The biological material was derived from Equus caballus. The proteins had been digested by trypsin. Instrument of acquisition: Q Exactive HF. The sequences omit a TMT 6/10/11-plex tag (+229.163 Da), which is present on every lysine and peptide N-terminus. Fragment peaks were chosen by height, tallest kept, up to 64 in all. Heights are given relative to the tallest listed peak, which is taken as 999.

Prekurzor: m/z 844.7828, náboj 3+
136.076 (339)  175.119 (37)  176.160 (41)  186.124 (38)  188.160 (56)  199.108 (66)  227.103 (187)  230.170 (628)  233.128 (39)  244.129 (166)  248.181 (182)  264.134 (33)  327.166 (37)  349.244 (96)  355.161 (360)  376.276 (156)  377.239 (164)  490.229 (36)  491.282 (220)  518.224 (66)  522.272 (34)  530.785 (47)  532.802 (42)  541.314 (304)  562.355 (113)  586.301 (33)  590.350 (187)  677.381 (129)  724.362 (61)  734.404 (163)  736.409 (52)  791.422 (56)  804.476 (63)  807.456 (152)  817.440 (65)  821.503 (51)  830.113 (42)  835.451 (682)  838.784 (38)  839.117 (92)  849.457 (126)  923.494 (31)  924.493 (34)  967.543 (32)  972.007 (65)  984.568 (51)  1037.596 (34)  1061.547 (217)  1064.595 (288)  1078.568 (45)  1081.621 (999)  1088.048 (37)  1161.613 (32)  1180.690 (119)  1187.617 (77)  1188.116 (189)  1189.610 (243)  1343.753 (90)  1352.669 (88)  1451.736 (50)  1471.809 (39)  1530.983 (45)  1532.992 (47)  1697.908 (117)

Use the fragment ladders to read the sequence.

The precursor appears at m/z 844.7828 with charge 3+; its neutral mass is 2531.327 Da.

y series (read from the C-terminus; start 19.018, water plus a proton):
y1 376.276: +357.258 = K(+229.16)
y? 821.503: +445.227 = a stretch that the mass alone does not identify
y? 984.568: +163.065 = Y
y? 1081.621: +97.053 = P
y? 1180.690: +99.069 = V
y? 1343.753: +163.063 = Y
y? 1471.809: +128.056 = Q
y? 1697.908: +226.099 = a gap that could be E + P
Delta mass, final y ion to intact peptide (MH+): 834.43 = a stretch that the mass alone does not identify

b series (read from the N-terminus; start 1.007, a proton):
b1 377.239: +376.232 = F with the terminal +229.16
b2 491.282: +114.043 = N
b3 590.350: +99.068 = V
b4 677.381: +87.031 = S
b5 734.404: +57.023 = G
b6 835.451: +101.047 = T
b8 1061.547: +226.096 = a gap that could be E + P
b9 1189.610: +128.063 = Q
b10 1352.669: +163.059 = Y
b11 1451.736: +99.067 = V

Partial sequence: FNVSGT(226.096 Da)QYVPY(445.227 Da)K.

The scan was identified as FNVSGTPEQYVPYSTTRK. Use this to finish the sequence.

- PE: calculated 226.095, observed 226.096
- STTR: calculated 445.228, observed 445.227
Calculated mass 2531.343 Da; observed 2531.327 Da.

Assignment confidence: confident
Peaks accounted for:
immonium Y 136.08
int TP 199.11
int PE 227.10
whole tag 230.17
int VSG 244.13
a1 349.24
int PEQ 355.16
y1 376.28
b1 377.24
b2 491.28
int PEQY 518.22
y7-NH3++ 532.80
y7++ 541.31
a3 562.36
b3 590.35
b4 677.38
b5 734.40
y10++ 736.41
y5-NH3 804.48
a6 807.46
b6-H2O 817.44
y5 821.50
b6 835.45
p-H2O+++ 838.78
p-NH3+++ 839.12
y12++ 849.46
y6-NH3 967.54
y15++ 972.01
y6 984.57
b8 1061.55
y7-NH3 1064.60
y17++ 1078.57
y7 1081.62
a9 1161.61
y8 1180.69
b9 1189.61
y9 1343.75
b10 1352.67
b11 1451.74
y10 1471.81
y12 1697.91